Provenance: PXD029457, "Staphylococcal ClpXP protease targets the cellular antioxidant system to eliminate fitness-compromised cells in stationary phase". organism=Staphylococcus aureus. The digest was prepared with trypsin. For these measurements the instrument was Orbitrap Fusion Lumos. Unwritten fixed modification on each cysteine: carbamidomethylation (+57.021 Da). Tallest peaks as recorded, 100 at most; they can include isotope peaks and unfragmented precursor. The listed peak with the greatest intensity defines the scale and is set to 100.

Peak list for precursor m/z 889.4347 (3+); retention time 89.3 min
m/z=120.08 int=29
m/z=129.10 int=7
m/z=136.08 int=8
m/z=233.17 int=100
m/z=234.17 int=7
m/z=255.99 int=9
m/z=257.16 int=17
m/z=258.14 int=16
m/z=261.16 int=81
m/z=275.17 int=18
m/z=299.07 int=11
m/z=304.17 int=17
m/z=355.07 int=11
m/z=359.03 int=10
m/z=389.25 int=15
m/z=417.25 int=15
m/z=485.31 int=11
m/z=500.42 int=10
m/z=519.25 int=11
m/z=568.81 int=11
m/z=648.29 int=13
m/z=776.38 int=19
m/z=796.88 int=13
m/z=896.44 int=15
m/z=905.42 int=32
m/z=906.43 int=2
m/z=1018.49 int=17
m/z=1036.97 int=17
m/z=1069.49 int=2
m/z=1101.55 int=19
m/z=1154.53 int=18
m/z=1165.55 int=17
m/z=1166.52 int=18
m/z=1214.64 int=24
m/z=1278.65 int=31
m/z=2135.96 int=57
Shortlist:
1) IFVGLTDEAQNAEIM[+15.9949]IEKEEDQK (confident, 99%)
Precursor mass error: +1.1 ppm | Bonds covered: 12 of 22 | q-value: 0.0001 | Organism: Staphylococcus aureus | Cleavage: one end was not made by the enzyme
Fragment matches: 275.17 (y2 +QK), 519.25 (y4 +ED), 648.29 (y5 +E), 776.38 (y6 +K), 905.42 (y7 +E), 1018.49 (y8 +I), 1165.55 (y9 +M[+15.9949]), 1278.65 (y10 +I), 796.88 (y13(2+) +NAE), 896.44 (y15(2+) +AQ), 261.16 (b2 +IF), 417.25 (b4 +VG), 129.10 (y1-H2O), 257.16 (y2-H2O), 258.14 (y2-NH3), 1101.55 (y9-CH4SO), 1214.64 (y10-CH4SO), 233.17 (a2), 304.17 (internal FVG), 120.08 (imm F), 234.17 (a2+i), 906.43 (y7+i)